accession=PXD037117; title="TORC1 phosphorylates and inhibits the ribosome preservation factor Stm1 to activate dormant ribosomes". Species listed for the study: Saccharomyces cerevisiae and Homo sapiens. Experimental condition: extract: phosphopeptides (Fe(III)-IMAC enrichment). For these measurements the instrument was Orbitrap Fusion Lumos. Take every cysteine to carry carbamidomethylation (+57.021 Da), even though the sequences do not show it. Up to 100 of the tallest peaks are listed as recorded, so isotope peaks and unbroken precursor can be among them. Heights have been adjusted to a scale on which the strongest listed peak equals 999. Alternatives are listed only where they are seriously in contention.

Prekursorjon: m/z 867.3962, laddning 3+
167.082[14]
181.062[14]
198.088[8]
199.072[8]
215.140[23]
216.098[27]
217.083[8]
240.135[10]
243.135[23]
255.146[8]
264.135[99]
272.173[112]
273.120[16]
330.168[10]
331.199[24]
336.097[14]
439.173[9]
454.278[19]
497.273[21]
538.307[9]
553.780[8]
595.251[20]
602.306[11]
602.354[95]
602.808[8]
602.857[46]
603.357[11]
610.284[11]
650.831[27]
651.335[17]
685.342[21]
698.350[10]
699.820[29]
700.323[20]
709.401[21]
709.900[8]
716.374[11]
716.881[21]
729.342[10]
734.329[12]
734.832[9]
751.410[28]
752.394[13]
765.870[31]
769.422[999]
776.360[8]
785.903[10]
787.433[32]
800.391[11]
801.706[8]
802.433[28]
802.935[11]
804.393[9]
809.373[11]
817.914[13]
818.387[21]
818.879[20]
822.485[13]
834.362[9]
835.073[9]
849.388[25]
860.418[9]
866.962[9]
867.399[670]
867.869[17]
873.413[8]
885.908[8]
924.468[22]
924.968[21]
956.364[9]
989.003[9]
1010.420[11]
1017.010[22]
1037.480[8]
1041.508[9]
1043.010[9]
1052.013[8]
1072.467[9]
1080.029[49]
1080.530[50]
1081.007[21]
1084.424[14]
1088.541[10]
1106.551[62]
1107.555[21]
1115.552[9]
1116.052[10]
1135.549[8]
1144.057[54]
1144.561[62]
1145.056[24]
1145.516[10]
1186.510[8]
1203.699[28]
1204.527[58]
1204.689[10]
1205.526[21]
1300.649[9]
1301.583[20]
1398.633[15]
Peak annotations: no assignments
Match: no reliable match